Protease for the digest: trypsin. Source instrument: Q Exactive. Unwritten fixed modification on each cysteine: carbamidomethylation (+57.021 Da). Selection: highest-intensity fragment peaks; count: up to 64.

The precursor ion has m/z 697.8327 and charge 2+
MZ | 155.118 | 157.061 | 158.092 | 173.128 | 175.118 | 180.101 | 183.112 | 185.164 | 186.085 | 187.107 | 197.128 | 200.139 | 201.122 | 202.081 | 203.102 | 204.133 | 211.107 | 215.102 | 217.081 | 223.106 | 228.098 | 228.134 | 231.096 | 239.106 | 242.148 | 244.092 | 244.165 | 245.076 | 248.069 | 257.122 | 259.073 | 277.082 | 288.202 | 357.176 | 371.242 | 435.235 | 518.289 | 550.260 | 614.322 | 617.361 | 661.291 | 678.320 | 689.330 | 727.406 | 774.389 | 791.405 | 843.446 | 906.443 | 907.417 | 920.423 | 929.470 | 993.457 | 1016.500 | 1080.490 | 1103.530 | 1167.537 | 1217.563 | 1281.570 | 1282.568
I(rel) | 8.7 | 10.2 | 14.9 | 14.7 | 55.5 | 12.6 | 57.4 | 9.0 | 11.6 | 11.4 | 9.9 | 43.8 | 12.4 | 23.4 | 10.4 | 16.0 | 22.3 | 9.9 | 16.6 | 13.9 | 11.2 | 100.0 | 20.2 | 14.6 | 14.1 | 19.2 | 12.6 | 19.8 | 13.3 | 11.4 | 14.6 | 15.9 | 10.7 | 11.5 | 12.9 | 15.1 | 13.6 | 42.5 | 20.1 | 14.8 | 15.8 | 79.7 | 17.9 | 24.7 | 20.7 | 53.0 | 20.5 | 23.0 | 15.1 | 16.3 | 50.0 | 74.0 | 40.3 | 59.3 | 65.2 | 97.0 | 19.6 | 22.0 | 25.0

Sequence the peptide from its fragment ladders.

The precursor's neutral mass is 1393.651 Da, given m/z 697.8327 and charge 2+.

The y-ion series, read from the C-terminus, with a start of 19.018 (water plus a proton):
y1 175.118: +156.100 = R
y2 288.202: +113.084 = L/I
y3 435.235: +147.033 = M(+15.99)
y4 550.260: +115.025 = D
y5 678.320: +128.060 = Q
y6 791.405: +113.085 = L/I
y7 906.443: +115.038 = D
y8 993.457: +87.014 = S
y9 1080.490: +87.033 = S
y10 1167.537: +87.047 = S
y11 1281.570: +114.033 = N
MH+ - last y ion: 113.09 = L/I

The sequence assigned to this spectrum is INSSSDIQDM[+15.9949]LR, and its computed mass is 1393.651 Da. Caveat: nothing in these steps tells L from I.

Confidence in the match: very high
Marked peaks: 158.092 [y1-NH3+], 175.118 [y1+], 200.139 [a2+], 202.081 [int NS], 211.107 [b2-NH3+], 228.134 [b2+], 242.148 [int IQ], 244.092 [int QD], 288.202 [y2+], 357.176 [int DIQ], 371.242 [y3-CH4SO+], 435.235 [y3+], 550.260 [y4+], 614.322 [y5-CH4SO+], 661.291 [y5-NH3+], 678.320 [y5+], 727.406 [y6-CH4SO+], 774.389 [y6-NH3+], 791.405 [y6+], 906.443 [y7+], 929.470 [y8-CH4SO+], 993.457 [y8+], 1016.500 [y9-CH4SO+], 1080.490 [y9+], 1103.530 [y10-CH4SO+], 1167.537 [y10+], 1217.563 [y11-CH4SO+], 1281.570 [y11+], 1282.568 [y11+ 13C]